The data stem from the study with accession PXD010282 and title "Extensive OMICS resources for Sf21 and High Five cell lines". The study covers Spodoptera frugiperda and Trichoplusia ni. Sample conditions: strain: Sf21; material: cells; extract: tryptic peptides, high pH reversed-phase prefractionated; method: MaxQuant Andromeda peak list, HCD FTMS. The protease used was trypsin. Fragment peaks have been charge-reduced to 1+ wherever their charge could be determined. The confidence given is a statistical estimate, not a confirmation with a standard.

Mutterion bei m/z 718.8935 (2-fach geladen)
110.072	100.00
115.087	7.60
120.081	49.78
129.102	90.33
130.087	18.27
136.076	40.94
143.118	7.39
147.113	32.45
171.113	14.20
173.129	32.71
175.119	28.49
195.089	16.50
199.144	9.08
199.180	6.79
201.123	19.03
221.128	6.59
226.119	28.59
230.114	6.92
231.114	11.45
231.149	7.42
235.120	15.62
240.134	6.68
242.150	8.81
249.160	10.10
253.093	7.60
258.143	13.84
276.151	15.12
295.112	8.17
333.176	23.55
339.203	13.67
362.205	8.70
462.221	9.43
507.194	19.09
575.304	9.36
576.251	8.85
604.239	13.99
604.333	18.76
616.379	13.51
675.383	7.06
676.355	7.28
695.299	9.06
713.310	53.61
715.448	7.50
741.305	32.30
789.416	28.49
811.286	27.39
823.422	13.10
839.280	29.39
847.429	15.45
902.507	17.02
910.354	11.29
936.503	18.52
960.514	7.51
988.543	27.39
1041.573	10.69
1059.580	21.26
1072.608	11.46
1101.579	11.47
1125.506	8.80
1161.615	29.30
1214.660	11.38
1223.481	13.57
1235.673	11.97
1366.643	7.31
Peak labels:
147.113 y1 +K
276.151 y2 +E
676.355 y6
823.422 y7 +F
936.503 y8 +L
1161.615 b10
129.102 y1-H2O
130.087 y1-NH3
258.143 y2-H2O
120.081 Imm-F
Interpretation: KFPQLFSALEEK (90%)
Chemical formula: C68H105N15O19; Precursor mass error: +0.9 ppm; Explained intensity: 24%; Cleavages seen: 5 of 11; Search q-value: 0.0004; Precursor neutral mass: 1435.772 Da